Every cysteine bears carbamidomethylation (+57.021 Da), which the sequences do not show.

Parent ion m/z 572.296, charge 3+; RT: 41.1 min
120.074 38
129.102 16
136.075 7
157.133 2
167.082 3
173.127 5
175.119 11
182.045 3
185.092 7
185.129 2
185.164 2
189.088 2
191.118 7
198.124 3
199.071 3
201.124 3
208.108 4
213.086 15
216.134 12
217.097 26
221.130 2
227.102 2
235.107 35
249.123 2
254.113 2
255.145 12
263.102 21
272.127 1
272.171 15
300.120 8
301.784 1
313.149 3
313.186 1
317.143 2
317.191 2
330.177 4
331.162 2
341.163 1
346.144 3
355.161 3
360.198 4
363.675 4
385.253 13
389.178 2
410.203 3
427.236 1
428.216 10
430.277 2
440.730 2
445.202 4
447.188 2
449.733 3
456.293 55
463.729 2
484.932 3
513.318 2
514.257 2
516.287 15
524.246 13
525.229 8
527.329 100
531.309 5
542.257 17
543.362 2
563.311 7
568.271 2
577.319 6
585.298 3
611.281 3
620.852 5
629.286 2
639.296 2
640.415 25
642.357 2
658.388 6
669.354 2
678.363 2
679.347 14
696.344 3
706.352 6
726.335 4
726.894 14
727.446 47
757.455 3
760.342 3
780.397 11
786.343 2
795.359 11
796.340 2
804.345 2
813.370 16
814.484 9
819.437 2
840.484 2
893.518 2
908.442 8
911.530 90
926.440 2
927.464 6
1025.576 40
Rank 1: FDPDSKNPSSIAALPR 0.99
Modifications: none
Calculated monoisotopic mass: 1713.8686 Da
Share of listed intensity explained: 65%
Bonds covered: 13 of 15
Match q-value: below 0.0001
Protein: NAD(P)-binding domain-containing protein (SMACR_05872, A0A8S8ZKC5)
Neutral mass: 1713.866 Da
Stretches of unproven order: F1-D2, S5-K6
Fragment matches:
175.119	y_1 +R
272.171	y_2 +P
385.253	y_3 +L
456.293	y_4 +A
527.329	y_5 +A
640.415	y_6 +I
727.446	y_7 +S
814.484	y_8 +S
911.530	y_9 +P
1025.576	y_10 +N
620.852	y_12^2 +SK
678.363	y_13^2 +D
726.894	y_14^2 +P
484.932	y_14^3
263.102	b_2 +FD
804.345	b_7
255.145	y_2-NH3
893.518	y_9-H2O
669.354	y_13-H2O^2
786.343	b_7-H2O
235.107	a_2
157.133	internal-IA-CO
167.082	internal-PS-H2O
173.127	internal-SI-CO
185.092	internal-PS
185.129	internal-IA
198.124	internal-SK-H2O
201.124	internal-SI
213.086	internal-DP
216.134	internal-SK
300.120	internal-PDS
313.149	internal-DSK-H2O
330.177	internal-SKN
331.162	internal-DSK
428.216	internal-PDSK
445.202	internal-DSKN
542.257	internal-PDSKN

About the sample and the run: Source organism: Sordaria macrospora. Recorded for this sample: strain: R19027 (wild type); genotype: wild type; genome: PRJNA391581; material: mycelium; time: 7 days; medium: BMM liquid medium; method: trypsin digestion, pH 8. Digested with trypsin.